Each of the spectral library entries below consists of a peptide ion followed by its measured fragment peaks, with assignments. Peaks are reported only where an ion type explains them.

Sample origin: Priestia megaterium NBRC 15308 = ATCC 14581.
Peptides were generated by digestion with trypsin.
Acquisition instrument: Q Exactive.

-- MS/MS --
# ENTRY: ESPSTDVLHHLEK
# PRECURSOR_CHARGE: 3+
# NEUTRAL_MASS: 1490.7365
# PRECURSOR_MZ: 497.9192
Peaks
110.072 ... 76 [immonium H]
129.102 ... 100 [y1-H2O]
130.086 ... 83 [y1-NH3]
147.113 ... 83 [y1]
189.087 ... 31 [a2]
199.071 ... 36 [b2-H2O]
217.081 ... 16 [b2]
258.144 ... 25 [y2-H2O]
276.156 ... 13 [y2]
389.239 ... 15 [y3]
401.163 ... 14 [b4]
425.895 ... 9 [y11^3]
526.301 ... 32 [y4]
546.298 ... 43 [y9^2]
663.355 ... 33 [y5]
776.436 ... 17 [y6]
875.501 ... 10 [y7]
990.526 ... 10 [y8]
Confidence: 99%

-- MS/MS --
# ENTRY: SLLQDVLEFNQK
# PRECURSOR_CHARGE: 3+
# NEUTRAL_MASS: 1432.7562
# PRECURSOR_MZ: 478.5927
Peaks
101.071 ... 9 [immonium Q]
102.055 ... 15 [immonium E]
120.081 ... 29 [immonium F]
129.102 ... 16 [y1-H2O]
130.086 ... 5 [y1-NH3]
147.113 ... 6 [y1]
173.128 ... 100 [a2]
183.112 ... 1 [b2-H2O]
185.165 ... 2 [internal VL-CO]
187.108 ... 9 [internal DV-CO]
195.113 ... 2 [y3^2]
199.180 ... 3 [internal LL-CO]
201.123 ... 43 [b2]
213.160 ... 1 [internal VL]
215.102 ... 5 [internal DV]
215.139 ... 12 [internal LE-CO]
216.098 ... 2 [internal QD-CO]
225.123 ... 7 [internal LE-H2O]
227.176 ... 4 [internal LL]
242.149 ... 24 [internal LQ]
243.109 ... 9 [internal NQ]
243.133 ... 8 [internal LE]
244.092 ... 22 [internal QD]
257.161 ... 9 [y2-H2O]
258.144 ... 31 [y2-NH3]
262.118 ... 10 [internal FN]
275.171 ... 9 [y2]
296.197 ... 5 [b3-H2O]
314.207 ... 13 [b3]
343.161 ... 5 [internal QDV]
357.176 ... 38 [internal LQD]
372.189 ... 10 [y3-NH3]
389.214 ... 17 [y3]
425.239 ... 2 [b4-NH3]
442.265 ... 2 [b4]
504.243 ... 1 [internal LEFN]
519.260 ... 6 [y4-NH3]
536.282 ... 37 [y4]
539.279 ... 5 [b5-H2O]
557.292 ... 9 [b5]
638.354 ... 1 [b6-H2O]
647.312 ... 14 [y5-H2O]
656.361 ... 1 [b6]
665.324 ... 23 [y5]
761.385 ... 1 [y6-NH3]
778.406 ... 8 [y6]
992.499 ... 1 [y8]
Confidence: 99%

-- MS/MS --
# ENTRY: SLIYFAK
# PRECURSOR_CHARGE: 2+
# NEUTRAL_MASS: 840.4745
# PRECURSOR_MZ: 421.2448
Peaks
60.045 ... 4 [a1]
84.081 ... 5 [immonium K-NH3]
86.097 ... 44 [immonium L/I]
120.081 ... 2 [immonium F]
129.102 ... 6 [y1-H2O]
130.086 ... 4 [y1-NH3]
136.076 ... 12 [immonium Y]
147.113 ... 5 [y1]
173.128 ... 100 [a2]
201.123 ... 12 [b2]
218.149 ... 3 [y2]
249.159 ... 3 [internal IY-CO]
277.154 ... 8 [internal IY]
365.218 ... 2 [y3]
528.281 ... 1 [y4]
Confidence: 98%

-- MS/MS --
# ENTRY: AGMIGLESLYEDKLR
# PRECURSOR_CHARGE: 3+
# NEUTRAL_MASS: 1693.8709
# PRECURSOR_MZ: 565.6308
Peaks
129.066 ... 8 [b2]
136.076 ... 29 [immonium Y]
158.092 ... 13 [y1-NH3]
175.119 ... 73 [y1]
232.112 ... 5 [a3]
260.107 ... 31 [b3]
288.203 ... 8 [y2]
300.155 ... 8 [internal GLE]
302.153 ... 7 [internal GMI]
312.155 ... 8 [internal LES-H2O]
330.165 ... 7 [internal LES]
408.140 ... 5 [internal YED]
412.219 ... 15 [y6^2]
416.298 ... 70 [y3]
430.209 ... 5 [b5]
514.298 ... 5 [y4-NH3]
660.367 ... 33 [y5]
718.387 ... 20 [y12^2]
805.425 ... 5 [y6-H2O]
806.408 ... 6 [y6-NH3]
823.429 ... 100 [y6]
919.483 ... 4 [y7-NH3]
936.512 ... 28 [y7]
1023.546 ... 74 [y8]
1134.573 ... 22 [y9-H2O]
1152.596 ... 10 [y9]
1322.697 ... 13 [y11]
Confidence: 99%

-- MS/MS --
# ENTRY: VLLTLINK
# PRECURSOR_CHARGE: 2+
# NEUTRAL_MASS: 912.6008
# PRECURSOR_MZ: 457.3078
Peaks
72.081 ... 92 [immonium V]
84.081 ... 2 [immonium K-NH3]
86.097 ... 100 [immonium L/I]
129.102 ... 6 [y1-H2O]
130.086 ... 2 [y1-NH3]
147.113 ... 2 [y1]
185.165 ... 100 [a2]
187.144 ... 3 [internal LT-CO]
197.129 ... 2 [internal LT-H2O]
199.180 ... 4 [internal LL-CO]
213.160 ... 30 [b2]
215.139 ... 4 [internal LT]
227.175 ... 2 [internal LL]
244.129 ... 2 [y2-NH3]
261.155 ... 8 [y2]
310.211 ... 5 [internal LLT-H2O]
328.223 ... 2 [internal LLT]
374.239 ... 3 [y3]
487.323 ... 1 [y4]
588.371 ... 3 [y5]
701.452 ... 1 [y6]
Confidence: 99%